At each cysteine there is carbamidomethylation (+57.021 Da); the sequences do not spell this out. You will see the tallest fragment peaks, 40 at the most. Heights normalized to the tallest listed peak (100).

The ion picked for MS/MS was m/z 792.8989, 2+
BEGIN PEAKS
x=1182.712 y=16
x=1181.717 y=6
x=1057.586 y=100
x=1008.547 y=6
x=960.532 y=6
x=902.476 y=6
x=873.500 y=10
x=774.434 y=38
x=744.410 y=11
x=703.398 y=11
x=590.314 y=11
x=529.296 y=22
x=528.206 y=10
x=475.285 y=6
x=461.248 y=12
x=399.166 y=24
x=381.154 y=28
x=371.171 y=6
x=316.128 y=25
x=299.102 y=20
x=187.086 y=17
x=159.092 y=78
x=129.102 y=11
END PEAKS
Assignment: (-17.03)-QTWEPSVALDLNTK - confident
Monoisotopic mass: 1583.7831 Da
Share of listed intensity explained: 81%
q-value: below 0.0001
Species: Pseudomonas putida
Order not fixed by the main ion series: Q1-W3, L11-K14
Peak assignments:
- y1-H2O, 129.102
- imm(W), 159.092
- int WE, 316.128
- a3, 371.171
- b3-H2O, 381.154
- b3, 399.166
- y4, 475.285
- b4, 528.206
- y10(2+), 529.296
- y5, 590.314
- y6, 703.398
- y7, 774.434
- y8, 873.500
- y9, 960.532
- y10, 1057.586

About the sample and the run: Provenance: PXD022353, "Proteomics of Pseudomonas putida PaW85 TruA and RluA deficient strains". organism=Pseudomonas putida KT2440. Sample details: strain: PaW85 (KT2440 isogenic); material: whole cells; genotype: truA deletion; medium: M9 glucose + casamino acids; time: mid-log phase. The proteins underwent trypsin digestion. Recorded on LTQ Orbitrap XL.